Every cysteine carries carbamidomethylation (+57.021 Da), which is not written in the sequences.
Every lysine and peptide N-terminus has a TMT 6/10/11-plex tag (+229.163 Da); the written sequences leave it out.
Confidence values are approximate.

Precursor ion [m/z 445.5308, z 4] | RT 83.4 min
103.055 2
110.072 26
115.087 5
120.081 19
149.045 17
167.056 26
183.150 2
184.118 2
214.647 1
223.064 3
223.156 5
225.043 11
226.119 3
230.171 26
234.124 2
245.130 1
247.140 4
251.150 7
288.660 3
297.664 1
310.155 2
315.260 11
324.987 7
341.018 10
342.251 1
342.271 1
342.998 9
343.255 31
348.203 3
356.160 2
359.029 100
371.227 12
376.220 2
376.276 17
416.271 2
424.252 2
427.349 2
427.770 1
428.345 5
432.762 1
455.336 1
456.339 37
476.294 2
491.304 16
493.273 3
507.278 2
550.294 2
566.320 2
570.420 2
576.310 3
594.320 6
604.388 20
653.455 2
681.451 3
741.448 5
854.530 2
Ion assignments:
mz,ion
456.339,b2+
343.255,b1+
110.072,Imm-H
230.171,intact tag
604.388,y3+
120.081,Imm-F
376.276,y1+
491.304,y2+
371.227,y4++
315.260,a1+
251.150,internal-LH
223.156,internal-LH-CO
428.345,a2+
741.448,y4+
681.451,b4+
226.119,internal-PQ
348.203,internal-PLH
653.455,a4+
854.530,y5+
476.294,y6++
427.770,y5++
245.130,internal-FP
Matches:
#1 LLPQFPLHLDK [secure]
Chemical formula: C80[13C]8H141N17[15N]2O19; Calculated monoisotopic mass: 1778.0860 Da; Precursor mass error: +4.5 ppm; Share of listed intensity explained: 51%; Bonds covered: 9 of 10; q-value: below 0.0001; Observed mass: 1778.094 Da; Order not fixed by the main ion series: P3-Q4

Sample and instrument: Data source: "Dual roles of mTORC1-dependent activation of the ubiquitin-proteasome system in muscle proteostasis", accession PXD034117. Species: Mus musculus. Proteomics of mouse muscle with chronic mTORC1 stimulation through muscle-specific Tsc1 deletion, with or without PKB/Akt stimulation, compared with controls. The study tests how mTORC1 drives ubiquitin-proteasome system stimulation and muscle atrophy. Sample conditions: material: skeletal muscle. The digesting enzyme was trypsin. Run on Q Exactive HF.